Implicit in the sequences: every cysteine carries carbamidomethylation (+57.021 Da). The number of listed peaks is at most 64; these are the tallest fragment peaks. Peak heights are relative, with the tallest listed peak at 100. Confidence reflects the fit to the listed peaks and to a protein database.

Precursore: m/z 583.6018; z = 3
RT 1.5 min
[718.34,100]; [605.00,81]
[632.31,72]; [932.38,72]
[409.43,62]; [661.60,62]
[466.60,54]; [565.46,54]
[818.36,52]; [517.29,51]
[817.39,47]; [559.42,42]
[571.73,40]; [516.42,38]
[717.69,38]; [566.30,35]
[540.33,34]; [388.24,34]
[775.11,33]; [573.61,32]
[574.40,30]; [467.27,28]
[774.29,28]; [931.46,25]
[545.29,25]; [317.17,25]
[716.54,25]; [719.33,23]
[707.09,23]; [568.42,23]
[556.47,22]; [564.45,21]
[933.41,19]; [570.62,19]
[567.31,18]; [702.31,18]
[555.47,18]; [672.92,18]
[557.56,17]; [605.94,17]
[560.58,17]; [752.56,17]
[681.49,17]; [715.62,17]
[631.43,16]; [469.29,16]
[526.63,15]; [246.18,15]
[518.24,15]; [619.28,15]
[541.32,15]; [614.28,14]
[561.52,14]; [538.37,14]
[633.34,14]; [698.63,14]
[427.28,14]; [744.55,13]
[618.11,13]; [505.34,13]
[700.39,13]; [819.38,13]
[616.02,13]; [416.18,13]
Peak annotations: y(2) 246.18, y(3) 317.17, y(4) 388.24, y(5) 517.29, y(6) 632.31, y(7) 818.36, y(8) 932.38, y(9)++ 516.42, b(3) 505.34, b(4) 619.28, b(5) 718.34, b(6) 817.39, b(7) 931.46, b(8)++ 559.42, b(10)++ 681.49, b(12)++ 752.56, y(8)++ or b(7)++ 466.60, y(5) 13C 518.24, y(6) 13C 633.34, b(5) 13C 719.33, y(7) 13C 819.38, y(8) 13C 933.41
ID: [Acetyl]-EFWNVVNWDEAAAR
Certainty: probable, 85%
Other contenders: none found
Modifications: acetylation on the N-terminus; Molecular formula: C80H109N21O24; Share of listed intensity explained: 42%; Cleavages seen: 10 of 13; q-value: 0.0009; Measured neutral mass: 1747.784 Da; Order taken from the database: E1-W3, A13-R14

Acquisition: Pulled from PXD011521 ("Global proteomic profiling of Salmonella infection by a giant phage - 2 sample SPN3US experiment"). The proteins were cleaved with trypsin. Spectra were acquired on LTQ Orbitrap Velos. Expect fragment mass errors of up to 0.5 m/z.